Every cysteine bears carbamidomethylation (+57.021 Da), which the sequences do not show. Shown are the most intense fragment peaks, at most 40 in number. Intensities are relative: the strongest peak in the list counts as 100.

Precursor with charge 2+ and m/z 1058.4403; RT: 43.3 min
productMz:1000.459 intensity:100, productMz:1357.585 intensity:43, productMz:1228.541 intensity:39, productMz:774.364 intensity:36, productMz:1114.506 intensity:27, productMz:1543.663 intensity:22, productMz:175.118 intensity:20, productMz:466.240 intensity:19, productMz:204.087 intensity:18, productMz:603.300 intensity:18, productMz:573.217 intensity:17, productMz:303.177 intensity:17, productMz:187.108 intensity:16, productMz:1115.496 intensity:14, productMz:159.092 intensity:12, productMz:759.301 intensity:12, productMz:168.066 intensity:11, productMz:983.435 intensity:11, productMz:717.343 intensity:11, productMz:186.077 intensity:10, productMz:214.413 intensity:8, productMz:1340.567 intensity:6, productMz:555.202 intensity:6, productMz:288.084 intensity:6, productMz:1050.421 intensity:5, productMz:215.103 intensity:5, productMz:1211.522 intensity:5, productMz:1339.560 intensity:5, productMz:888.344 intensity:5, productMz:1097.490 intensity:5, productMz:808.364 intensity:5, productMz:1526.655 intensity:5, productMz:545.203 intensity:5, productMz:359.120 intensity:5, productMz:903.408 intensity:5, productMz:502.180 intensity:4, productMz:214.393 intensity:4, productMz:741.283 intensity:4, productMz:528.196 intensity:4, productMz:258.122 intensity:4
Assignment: DVGDDAWENNPEGNHYQR
Estimated probability: 99%
Calculated monoisotopic mass: 2114.8678 Da; Matched intensity: 85%; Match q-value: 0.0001; Order not fixed by the main ion series: D1-V2, G3-D5
Fragment annotation: 159.092 imm(W) | 175.118 y1+ | 187.108 a2+ | 215.103 b2+ | 258.122 AW internal | 288.084 GDD internal | 303.177 y2+ | 359.120 GDDA internal | 466.240 y3+ | 502.180 b5+ | 555.202 b6-H2O+ | 573.217 b6+ | 603.300 y4+ | 717.343 y5+ | 741.283 b7-H2O+ | 759.301 b7+ | 774.364 y6+ | 888.344 b8+ | 903.408 y7+ | 983.435 y8-NH3+ | 1000.459 y8+ | 1097.490 y9-NH3+ | 1114.506 y9+ | 1211.522 y10-NH3+ | 1228.541 y10+ | 1339.560 y11-H2O+ | 1340.567 y11-NH3+ | 1357.585 y11+ | 1526.655 y12-NH3+ | 1543.663 y12+

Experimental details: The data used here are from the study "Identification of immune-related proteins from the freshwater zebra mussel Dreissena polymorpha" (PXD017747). Sample from Dreissena polymorpha. The protease used was trypsin. Run on Q Exactive HF.